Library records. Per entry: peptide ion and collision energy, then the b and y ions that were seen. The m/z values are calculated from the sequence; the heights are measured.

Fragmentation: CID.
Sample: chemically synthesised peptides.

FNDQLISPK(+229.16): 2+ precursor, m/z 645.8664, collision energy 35
• 262.119	30 (b2)
• 376.276	100 (y1)
• 377.146	40 (b3)
• 473.328	610 (y2)
• 505.204	60 (b4)
• 515.311	50 (y7^2)
• 560.361	1000 (y3)
• 618.288	260 (b5)
• 673.445	370 (y4)
• 731.372	480 (b6)
• 786.529	90 (y5)
• 818.404	210 (b7)
• 914.587	40 (y6)
• 915.457	30 (b8)
• 1029.614	30 (y7)

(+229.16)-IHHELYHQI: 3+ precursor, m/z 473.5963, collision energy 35
• 260.160	40 (y2)
• 309.190	120 (b3^2)
• 343.254	80 (b1)
• 373.711	300 (b4^2)
• 397.219	30 (y3)
• 401.708	10 (y6^2)
• 430.253	1000 (b5^2)
• 480.313	240 (b2)
• 511.785	50 (b6^2)
• 560.283	40 (y4)
• 580.314	480 (b7^2)
• 617.372	30 (b3)
• 644.343	100 (b8^2)
• 673.367	110 (y5)
• 802.409	70 (y6)
• 859.499	20 (b5)
• 1022.562	40 (b6)

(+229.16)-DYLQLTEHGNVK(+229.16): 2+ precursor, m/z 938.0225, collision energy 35
• 345.197	250 (b1)
• 376.276	430 (y1)
• 475.344	120 (y2)
• 507.283	20 (y7^2)
• 508.260	370 (b2)
• 563.825	120 (y8^2)
• 589.387	160 (y3)
• 621.345	400 (b3)
• 627.854	50 (y9^2)
• 643.833	50 (b9^2)
• 646.409	740 (y4)
• 684.396	20 (y10^2)
• 700.854	80 (b10^2)
• 749.403	870 (b4)
• 750.388	270 (b11^2)
• 765.927	440 (y11^2)
• 783.467	1000 (y5)
• 862.487	600 (b5)
• 912.510	370 (y6)
• 963.535	290 (b6)
• 1013.558	640 (y7)
• 1092.578	500 (b7)
• 1126.642	480 (y8)
• 1229.636	290 (b8)
• 1254.700	150 (y9)
• 1286.658	80 (b9)
• 1367.784	130 (y10)
• 1400.701	130 (b10)
• 1499.769	220 (b11)
• 1530.848	150 (y11)

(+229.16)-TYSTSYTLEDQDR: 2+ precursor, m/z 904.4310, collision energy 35
• 290.146	35 (y2)
• 331.218	281 (b1)
• 418.204	1000 (y3)
• 438.707	35 (y7^2)
• 494.281	211 (b2)
• 520.238	53 (y8^2)
• 533.231	333 (y4)
• 563.754	35 (y9^2)
• 581.313	368 (b3)
• 657.794	211 (y11^2)
• 662.274	123 (y5)
• 682.361	351 (b4)
• 739.326	333 (y12^2)
• 769.393	298 (b5)
• 775.358	404 (y6)
• 876.406	421 (y7)
• 932.456	140 (b6)
• 1033.504	438 (b7)
• 1039.469	246 (y8)
• 1126.501	263 (y9)
• 1146.588	246 (b8)
• 1227.549	421 (y10)
• 1275.631	368 (b9)
• 1314.581	211 (y11)
• 1390.658	860 (b10)
• 1477.644	368 (y12)
• 1518.716	88 (b11)
• 1633.743	509 (b12)

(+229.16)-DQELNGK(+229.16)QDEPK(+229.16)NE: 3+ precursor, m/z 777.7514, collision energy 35
• 345.197	431 (b1)
• 473.256	108 (b2)
• 602.298	200 (b3)
• 619.361	46 (y3)
• 622.356	138 (b7^2)
• 686.385	308 (b8^2)
• 715.382	46 (b4)
• 716.414	185 (y4)
• 723.404	169 (y8^2)
• 743.899	1000 (b9^2)
• 751.914	954 (y9^2)
• 808.420	200 (b10^2)
• 829.425	108 (b5)
• 845.457	431 (y5)
• 856.946	31 (b11^2)
• 865.478	200 (y11^2)
• 886.447	15 (b6)
• 929.999	138 (y12^2)
• 960.484	46 (y6)
• 994.028	385 (y13^2)
• 1035.575	15 (b12^2)
• 1088.542	938 (y7)
• 1243.705	15 (b7)

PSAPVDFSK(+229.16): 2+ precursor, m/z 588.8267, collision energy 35
• 185.092	20 (b2)
• 256.129	150 (b3)
• 353.182	30 (b4)
• 376.276	300 (y1)
• 452.250	140 (b5)
• 461.266	1000 (y6^2)
• 463.308	490 (y2)
• 496.784	710 (y7^2)
• 540.300	50 (y8^2)
• 567.277	910 (b6)
• 610.376	590 (y3)
• 714.346	110 (b7)
• 725.403	420 (y4)
• 801.378	40 (b8)
• 824.472	80 (y5)
• 921.524	830 (y6)
• 992.561	80 (y7)
• 1079.593	20 (y8)

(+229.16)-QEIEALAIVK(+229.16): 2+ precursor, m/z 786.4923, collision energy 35
• 358.229	280 (b1)
• 376.276	740 (y1)
• 475.344	560 (y2)
• 486.818	60 (y7^2)
• 487.271	740 (b2)
• 543.360	10 (y8^2)
• 588.428	510 (y3)
• 600.355	440 (b3)
• 607.882	20 (y9^2)
• 659.465	780 (y4)
• 729.398	760 (b4)
• 800.435	640 (b5)
• 843.586	560 (y6)
• 913.519	790 (b6)
• 972.629	560 (y7)
• 984.556	1000 (b7)
• 1085.713	450 (y8)
• 1097.640	590 (b8)
• 1196.709	400 (b9)
• 1214.756	320 (y9)

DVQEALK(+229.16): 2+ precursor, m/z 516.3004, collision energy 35
• 215.103	30 (b2)
• 343.161	80 (b3)
• 376.276	1000 (y1)
• 409.253	390 (y5^2)
• 458.787	10 (y6^2)
• 472.204	190 (b4)
• 489.360	690 (y2)
• 543.241	460 (b5)
• 560.397	230 (y3)
• 656.325	700 (b6)
• 689.440	190 (y4)
• 817.498	20 (y5)

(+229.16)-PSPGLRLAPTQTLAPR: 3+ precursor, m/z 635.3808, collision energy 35
• 228.650	33 (y4^2)
• 272.172	100 (y2)
• 327.223	33 (b1)
• 343.209	150 (y3)
• 393.727	17 (y7^2)
• 414.255	233 (b2)
• 419.261	383 (b6^2)
• 442.253	100 (y8^2)
• 456.293	83 (y4)
• 475.803	283 (b7^2)
• 477.772	117 (y9^2)
• 511.308	217 (b3)
• 534.314	917 (y10^2)
• 557.341	283 (y5)
• 559.848	117 (b9^2)
• 568.329	317 (b4)
• 610.372	500 (b10^2)
• 612.365	350 (y11^2)
• 668.907	150 (y12^2)
• 674.401	317 (b11^2)
• 681.413	167 (b5)
• 685.399	150 (y6)
• 697.417	117 (y13^2)
• 724.925	817 (b12^2)
• 745.944	267 (y14^2)
• 781.467	750 (b13^2)
• 786.447	200 (y7)
• 789.460	250 (y15^2)
• 816.985	1000 (b14^2)
• 865.512	533 (b15^2)
• 883.500	617 (y8)
• 950.598	17 (b7)
• 954.537	200 (y9)
• 1021.636	33 (b8)
• 1067.621	233 (y10)
• 1219.736	17 (b10)

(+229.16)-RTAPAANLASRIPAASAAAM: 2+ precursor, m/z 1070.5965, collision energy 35
• 363.170	71 (y4)
• 487.319	214 (b2)
• 521.239	286 (y6)
• 523.277	71 (y11^2)
• 558.356	286 (b3)
• 558.795	71 (y12^2)
• 615.337	71 (y13^2)
• 655.409	214 (b4)
• 669.894	643 (b11^2)
• 689.329	286 (y8)
• 726.446	214 (b5)
• 743.396	71 (y16^2)
• 791.922	143 (y17^2)
• 797.483	143 (b6)
• 802.413	786 (y9)
• 810.481	357 (b14^2)
• 827.441	143 (y18^2)
• 845.999	357 (b15^2)
• 877.965	214 (y19^2)
• 889.515	286 (b16^2)
• 911.526	1000 (b7)
• 925.034	214 (b17^2)
• 958.514	214 (y10)
• 960.552	428 (b18^2)
• 1024.610	286 (b8)
• 1045.546	143 (y11)
• 1095.647	71 (b9)
• 1116.583	286 (y12)
• 1182.679	143 (b10)
• 1229.667	214 (y13)
• 1338.780	214 (b11)
• 1343.710	71 (y14)
• 1414.747	143 (y15)
• 1451.864	214 (b12)
• 1582.837	571 (y17)
• 1653.874	286 (y18)
• 1754.922	357 (y19)

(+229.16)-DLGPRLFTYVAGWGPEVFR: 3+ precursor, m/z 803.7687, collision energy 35
• 322.187	40 (y2)
• 345.197	310 (b1)
• 352.690	20 (y6^2)
• 384.732	130 (b5^2)
• 421.256	190 (y3)
• 441.274	30 (b6^2)
• 445.730	40 (y7^2)
• 458.281	60 (b2)
• 474.240	20 (y8^2)
• 509.759	20 (y9^2)
• 514.808	30 (b7^2)
• 515.303	120 (b3)
• 550.298	50 (y4)
• 559.293	20 (y10^2)
• 565.332	80 (b8^2)
• 612.355	50 (b4)
• 640.825	30 (y11^2)
• 647.351	650 (y5)
• 691.349	50 (y12^2)
• 696.398	610 (b10^2)
• 704.373	540 (y6)
• 731.916	780 (b11^2)
• 760.427	750 (b12^2)
• 764.883	100 (y13^2)
• 768.457	140 (b5)
• 821.425	20 (y14^2)
• 853.467	310 (b13^2)
• 881.541	180 (b6)
• 890.452	230 (y7)
• 899.475	40 (y15^2)
• 930.504	90 (b15^2)
• 947.473	560 (y8)
• 976.513	120 (y17^2)
• 995.025	620 (b16^2)
• 1018.510	430 (y9)
• 1028.609	60 (b7)
• 1033.055	1000 (y18^2)
• 1044.559	200 (b17^2)
• 1117.579	290 (y10)
• 1129.657	190 (b8)
• 1280.642	50 (y11)
• 1292.720	50 (b9)
• 1381.690	20 (y12)
• 1391.788	50 (b10)
• 1462.826	40 (b11)
• 1519.847	70 (b12)
• 1528.758	10 (y13)
• 1641.842	20 (y14)
• 1705.926	20 (b13)

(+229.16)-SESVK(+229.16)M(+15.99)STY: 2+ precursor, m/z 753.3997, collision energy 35
• 283.129	10 (y2)
• 317.202	150 (b1)
• 437.731	10 (y5^2)
• 446.245	510 (b2)
• 495.305	820 (b5^2)
• 517.196	20 (y4)
• 533.277	210 (b3)
• 568.823	300 (b6^2)
• 595.302	30 (y8^2)
• 612.339	410 (b7^2)
• 632.345	290 (b4)
• 662.863	1000 (b8^2)
• 874.454	170 (y5)
• 973.523	70 (y6)
• 989.603	110 (b5)
• 1060.555	290 (y7)
• 1136.639	10 (b6)
• 1189.597	70 (y8)

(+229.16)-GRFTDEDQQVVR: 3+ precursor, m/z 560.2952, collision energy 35
• 175.119	70 (y1)
• 222.150	30 (b2^2)
• 274.187	40 (y2)
• 287.192	10 (b1)
• 315.190	10 (y5^2)
• 346.208	30 (b4^2)
• 373.256	60 (y3)
• 403.722	970 (b5^2)
• 443.293	10 (b2)
• 468.243	170 (b6^2)
• 501.314	70 (y4)
• 525.756	1000 (b7^2)
• 545.262	90 (y9^2)
• 589.786	70 (b8^2)
• 590.361	50 (b3)
• 629.373	520 (y5)
• 653.815	340 (b9^2)
• 703.349	260 (b10^2)
• 744.400	130 (y6)
• 752.883	300 (b11^2)
• 806.436	10 (b5)
• 873.442	300 (y7)
• 988.469	30 (y8)
• 1050.505	20 (b7)

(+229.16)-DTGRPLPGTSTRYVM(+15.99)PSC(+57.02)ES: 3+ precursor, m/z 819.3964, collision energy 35
• 579.208	500 (y5)
• 865.973	500 (b14^2)
• 899.411	1000 (y16^2)
• 939.491	1000 (b15^2)
• 1056.496	500 (y19^2)